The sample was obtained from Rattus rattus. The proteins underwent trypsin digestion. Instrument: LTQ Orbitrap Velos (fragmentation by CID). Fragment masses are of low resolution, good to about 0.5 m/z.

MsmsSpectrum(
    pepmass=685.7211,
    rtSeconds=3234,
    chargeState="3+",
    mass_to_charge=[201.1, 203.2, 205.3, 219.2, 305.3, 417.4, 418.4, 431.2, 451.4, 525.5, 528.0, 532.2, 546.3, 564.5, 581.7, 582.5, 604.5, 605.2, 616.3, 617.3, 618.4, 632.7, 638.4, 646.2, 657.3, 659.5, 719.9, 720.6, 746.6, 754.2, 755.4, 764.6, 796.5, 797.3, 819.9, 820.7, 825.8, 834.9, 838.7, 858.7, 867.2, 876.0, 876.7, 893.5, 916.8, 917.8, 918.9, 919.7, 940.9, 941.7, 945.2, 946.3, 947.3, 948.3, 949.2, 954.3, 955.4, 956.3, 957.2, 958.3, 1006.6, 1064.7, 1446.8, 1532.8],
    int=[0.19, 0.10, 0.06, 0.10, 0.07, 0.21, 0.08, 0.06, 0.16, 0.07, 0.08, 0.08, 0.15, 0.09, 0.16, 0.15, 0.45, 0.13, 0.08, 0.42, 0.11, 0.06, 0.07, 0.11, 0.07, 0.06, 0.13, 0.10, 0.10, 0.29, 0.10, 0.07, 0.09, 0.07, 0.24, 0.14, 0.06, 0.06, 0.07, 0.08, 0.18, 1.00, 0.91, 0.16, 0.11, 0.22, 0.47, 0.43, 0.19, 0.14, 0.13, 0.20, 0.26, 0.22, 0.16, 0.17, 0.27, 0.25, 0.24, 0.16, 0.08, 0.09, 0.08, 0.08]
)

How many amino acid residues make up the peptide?
Peptide length = 12 residues.

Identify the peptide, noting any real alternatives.
[Acetyl]-SDK[iTRAQ8plex]SELK[iTRAQ8plex]AELER
Conf.: near certain
Other possibilities: none close

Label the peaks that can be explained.
y(10)+++ 604.5
y(5) 617.3
b(9)++ 819.9
y(3) 417.4
b(11)++ 940.9
y(7)++ 581.7
b(5) 893.5
y(4) 546.3
b(7)++ 719.9
y(5) M+1 618.4
b(8)-H2O++ or b(4)-H2O 746.6
y(3) M+1 418.4
b(6) 1006.6
b(4) 764.6
y(6)++ 525.5
b(3)-H2O 659.5

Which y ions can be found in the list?
y3, y4, y5, y6, y7 and y10.

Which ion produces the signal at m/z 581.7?
The peak at m/z 581.7 comes from y(7)++, that is, the last 7 residues (LKAELER), charge 2+.